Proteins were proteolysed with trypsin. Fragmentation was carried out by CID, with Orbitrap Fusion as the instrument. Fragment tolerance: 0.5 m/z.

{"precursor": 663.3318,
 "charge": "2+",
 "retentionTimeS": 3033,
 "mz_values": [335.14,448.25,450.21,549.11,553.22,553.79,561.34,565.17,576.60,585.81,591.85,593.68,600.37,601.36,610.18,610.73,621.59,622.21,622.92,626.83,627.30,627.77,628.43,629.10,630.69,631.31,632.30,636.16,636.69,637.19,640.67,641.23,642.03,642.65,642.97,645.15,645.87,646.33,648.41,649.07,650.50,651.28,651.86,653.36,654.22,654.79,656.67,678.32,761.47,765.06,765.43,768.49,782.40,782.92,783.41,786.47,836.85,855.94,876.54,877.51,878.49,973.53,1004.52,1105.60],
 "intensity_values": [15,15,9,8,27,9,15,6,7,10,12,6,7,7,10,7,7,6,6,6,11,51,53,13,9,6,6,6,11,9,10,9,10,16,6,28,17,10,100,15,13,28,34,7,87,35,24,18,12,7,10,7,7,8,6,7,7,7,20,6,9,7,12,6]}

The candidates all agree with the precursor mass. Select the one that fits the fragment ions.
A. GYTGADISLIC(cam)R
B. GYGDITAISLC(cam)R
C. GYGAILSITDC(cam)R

Candidate A, GYTGADISLIC(cam)R.

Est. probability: 0.99
Fragment annotation:
335.14,y(2)
448.25,y(3)
450.21,b(5)
553.22,y(10)(2+)
561.34,y(4)
565.17,b(6)
631.31,y(5)-NH3
648.41,y(5)
654.22,prec-H2O(2+)
678.32,b(7)
761.47,y(6)
765.43,b(8)
876.54,y(7)
877.51,y(7) iso1
878.49,b(9)
973.53,b(10)-H2O
1004.52,y(9)
1105.60,y(10)